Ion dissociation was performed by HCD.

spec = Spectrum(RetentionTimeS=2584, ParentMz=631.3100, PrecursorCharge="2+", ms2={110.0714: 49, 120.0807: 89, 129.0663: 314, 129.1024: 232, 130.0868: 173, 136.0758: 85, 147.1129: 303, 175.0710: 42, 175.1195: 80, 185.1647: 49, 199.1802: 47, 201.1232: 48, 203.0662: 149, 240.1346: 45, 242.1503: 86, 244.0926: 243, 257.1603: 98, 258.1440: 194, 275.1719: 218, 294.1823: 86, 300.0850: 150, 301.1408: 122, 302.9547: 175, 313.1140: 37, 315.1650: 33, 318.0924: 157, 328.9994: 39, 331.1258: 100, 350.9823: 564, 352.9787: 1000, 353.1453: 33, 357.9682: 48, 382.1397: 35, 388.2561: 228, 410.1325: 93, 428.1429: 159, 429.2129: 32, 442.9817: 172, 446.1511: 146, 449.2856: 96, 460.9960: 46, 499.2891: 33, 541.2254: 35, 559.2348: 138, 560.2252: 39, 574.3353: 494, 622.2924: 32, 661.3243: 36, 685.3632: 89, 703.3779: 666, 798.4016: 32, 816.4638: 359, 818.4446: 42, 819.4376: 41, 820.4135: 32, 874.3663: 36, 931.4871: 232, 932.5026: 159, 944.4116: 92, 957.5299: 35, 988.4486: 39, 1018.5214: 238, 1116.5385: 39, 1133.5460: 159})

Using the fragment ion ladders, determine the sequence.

Precursor at m/z 631.3100 and 2+, hence neutral mass 1260.605 Da.

y ladder from the C-terminus, baseline water + proton = 19.018:
y1 147.1129: +128.0951 = K
y2 275.1719: +128.0590 = Q
y3 388.2561: +113.0842 = L/I
y4 574.3353: +186.0792 = W
y5 703.3779: +129.0426 = E
y6 816.4638: +113.0859 = L/I
y7 931.4871: +115.0233 = D
y8 1018.5214: +87.0343 = S
y9 1133.5460: +115.0246 = D
Taking the last y ion from MH+ leaves 128.07 = possibly Q, or A + G (order not shown)

b series from the N-terminal end, starting value H+ (1.007):
b ion 129.0663: +128.0590 = possibly Q, or A + G (order not shown)
b ion 244.0926: +115.0263 = D
b ion 331.1258: +87.0332 = S
b ion 446.1511: +115.0253 = D
b ion 559.2348: +113.0837 = L/I
b ion 874.3663: +315.1315 = possibly E + W (order not shown)
Step from the last b ion to MH+ less water: 369.24 = a gap, left open

That gives [128.0590 Da]DSDLEWLQK; these steps do not settle the rest. L = Leu or Ile.

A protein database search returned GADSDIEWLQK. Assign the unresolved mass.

- GA: calculated 128.059, observed 128.0590
The peptide's calculated mass is 1260.599 Da.

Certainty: 99%
Annotated peaks: b2 (129.0663); y1-H2O (129.1024); y1-NH3 (130.0868); y1 (147.1129); int(DS-CO) (175.0710); int(DS) (203.0662); int(LQ) (242.1503); b3 (244.0926); y2-H2O (257.1603); y2-NH3 (258.1440); y2 (275.1719); int(DSD-H2O) (300.0850); b4-H2O (313.1140); int(DSD) (318.0924); b4 (331.1258); y3 (388.2561); b5-H2O (428.1429); int(IEW) (429.2129); b5 (446.1511); b6-H2O (541.2254); b6 (559.2348); y4 (574.3353); y5-H2O (685.3632); y5 (703.3779); y6 (816.4638); b8 (874.3663); y7 (931.4871); y8 (1018.5214); y9 (1133.5460)